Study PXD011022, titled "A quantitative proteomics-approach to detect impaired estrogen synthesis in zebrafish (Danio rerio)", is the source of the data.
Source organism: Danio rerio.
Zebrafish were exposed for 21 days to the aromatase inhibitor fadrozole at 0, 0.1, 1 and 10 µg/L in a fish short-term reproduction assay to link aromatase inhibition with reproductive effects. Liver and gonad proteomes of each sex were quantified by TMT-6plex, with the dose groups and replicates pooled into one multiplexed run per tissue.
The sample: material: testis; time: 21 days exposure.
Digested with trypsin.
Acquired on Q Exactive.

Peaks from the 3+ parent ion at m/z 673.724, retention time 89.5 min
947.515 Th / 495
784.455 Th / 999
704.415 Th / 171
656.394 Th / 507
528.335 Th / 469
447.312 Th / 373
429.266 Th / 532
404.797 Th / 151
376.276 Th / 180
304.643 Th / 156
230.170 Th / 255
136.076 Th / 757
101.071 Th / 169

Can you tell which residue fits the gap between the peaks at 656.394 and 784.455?
Between the peaks lies a gap of 128.061, matching glutamine (Q), for which the residue mass is 128.059.

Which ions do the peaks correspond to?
[(784.455, "b5"), (136.076, "imm(Y)"), (429.266, "b2"), (656.394, "b4"), (947.515, "b6"), (528.335, "b3"), (447.312, "y2"), (230.170, "cleaved tag"), (376.276, "y1"), (704.415, "y4"), (101.071, "imm(Q)")]

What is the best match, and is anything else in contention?
- (+229.16)-QAVQQYLAAIEQAK(+229.16) (confident, 99%)

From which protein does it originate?
Alpha-aminoadipic semialdehyde dehydrogenase isoform X1 (aldh7a1, A0AC58GIV1), residues 127 to 140.

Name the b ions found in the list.
b2, b3, b4, b5 and b6.

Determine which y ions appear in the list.
y1, y2 and y4.

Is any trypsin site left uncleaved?
None present.